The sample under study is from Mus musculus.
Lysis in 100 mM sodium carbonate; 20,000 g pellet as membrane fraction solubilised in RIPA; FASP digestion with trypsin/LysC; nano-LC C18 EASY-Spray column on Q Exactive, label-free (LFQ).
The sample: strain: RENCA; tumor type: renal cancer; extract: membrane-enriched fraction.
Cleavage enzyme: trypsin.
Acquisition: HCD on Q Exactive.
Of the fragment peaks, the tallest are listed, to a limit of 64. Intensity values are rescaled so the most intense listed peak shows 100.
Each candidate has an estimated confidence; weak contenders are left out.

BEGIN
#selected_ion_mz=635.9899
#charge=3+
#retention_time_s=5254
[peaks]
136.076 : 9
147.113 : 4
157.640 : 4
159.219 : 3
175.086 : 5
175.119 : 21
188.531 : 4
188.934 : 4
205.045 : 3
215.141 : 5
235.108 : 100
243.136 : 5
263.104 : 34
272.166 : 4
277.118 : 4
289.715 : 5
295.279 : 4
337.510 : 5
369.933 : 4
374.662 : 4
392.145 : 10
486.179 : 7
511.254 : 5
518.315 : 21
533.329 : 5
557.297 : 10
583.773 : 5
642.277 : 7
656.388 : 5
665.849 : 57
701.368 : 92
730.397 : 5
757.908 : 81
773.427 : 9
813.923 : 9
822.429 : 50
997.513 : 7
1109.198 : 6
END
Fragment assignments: 175.119 [y1 +R]; 518.315 [y4 +MVL]; 730.397 [y6 +PD]; 665.849 [y11²⁺]; 701.368 [y12²⁺ +A]; 757.908 [y13²⁺ +L]; 822.429 [y14²⁺ +E]; 263.104 [b2 +DF]; 392.145 [b3 +E]; 997.513 [y8-NH3]; 813.923 [y14-NH3²⁺]; 235.108 [a2]; 215.141 [EL-CO internal]; 243.136 [EL internal]; 277.118 [FE internal]
Ranked matches:
#1 DFELASTQQRPDMVLR (90%)
Elemental formula: C81H132N24O27S | Organism: Mus musculus